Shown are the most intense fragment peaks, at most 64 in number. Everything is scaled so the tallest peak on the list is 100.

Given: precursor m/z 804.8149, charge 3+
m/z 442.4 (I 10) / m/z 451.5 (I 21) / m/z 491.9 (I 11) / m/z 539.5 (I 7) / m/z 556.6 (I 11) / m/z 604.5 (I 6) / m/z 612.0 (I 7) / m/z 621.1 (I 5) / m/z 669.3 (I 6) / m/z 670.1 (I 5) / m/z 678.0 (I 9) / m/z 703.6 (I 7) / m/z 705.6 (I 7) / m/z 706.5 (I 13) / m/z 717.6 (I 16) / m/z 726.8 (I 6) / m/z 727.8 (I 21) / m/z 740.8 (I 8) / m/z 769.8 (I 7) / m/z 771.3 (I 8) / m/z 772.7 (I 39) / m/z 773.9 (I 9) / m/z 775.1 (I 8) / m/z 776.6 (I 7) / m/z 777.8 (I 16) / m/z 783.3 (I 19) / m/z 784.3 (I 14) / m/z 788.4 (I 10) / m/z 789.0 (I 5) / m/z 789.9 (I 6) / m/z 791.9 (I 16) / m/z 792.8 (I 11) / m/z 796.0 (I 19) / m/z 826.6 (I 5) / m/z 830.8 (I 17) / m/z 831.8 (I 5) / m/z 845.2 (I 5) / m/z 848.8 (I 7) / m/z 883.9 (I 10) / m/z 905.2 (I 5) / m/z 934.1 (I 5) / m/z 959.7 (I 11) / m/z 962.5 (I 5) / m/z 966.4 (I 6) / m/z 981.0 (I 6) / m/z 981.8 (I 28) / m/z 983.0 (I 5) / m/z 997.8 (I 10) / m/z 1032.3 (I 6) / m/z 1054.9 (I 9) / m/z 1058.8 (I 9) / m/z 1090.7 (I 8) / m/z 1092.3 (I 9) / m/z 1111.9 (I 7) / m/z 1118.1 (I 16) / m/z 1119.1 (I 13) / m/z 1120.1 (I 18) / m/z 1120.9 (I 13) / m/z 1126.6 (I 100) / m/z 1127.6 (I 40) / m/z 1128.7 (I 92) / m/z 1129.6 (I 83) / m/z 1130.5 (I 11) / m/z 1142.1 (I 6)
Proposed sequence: [TMTpro]-NANLIEVNEEVK[TMTpro]K[TMTpro] (99%)
Molecular formula: C88[13C]21H185N21[15N]6O32 | Calculated monoisotopic mass: 2411.4206 Da | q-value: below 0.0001 | Neutral mass: 2411.423 Da
Peaks accounted for:
y1	451.5
y2	883.9
y4	1111.9
y4^2	556.6
y5^2	621.1
y6^2	678.0
y7^2	727.8
y9^2	848.8
y10^2	905.2
y11^2	962.5
y12^2	997.8
b3	604.5
b4	717.6
b5	830.8
b6	959.7
b7	1058.8
b12^2	981.8
y8-18^2	783.3
b5 iso1	831.8

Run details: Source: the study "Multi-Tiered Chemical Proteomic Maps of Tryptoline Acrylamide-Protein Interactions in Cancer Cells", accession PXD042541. organism=Homo sapiens. The sample: strain: Ramos; material: cells. The digest was prepared with trypsin. The peptide ions were fragmented by CID. Fragment tolerance: 0.5 m/z.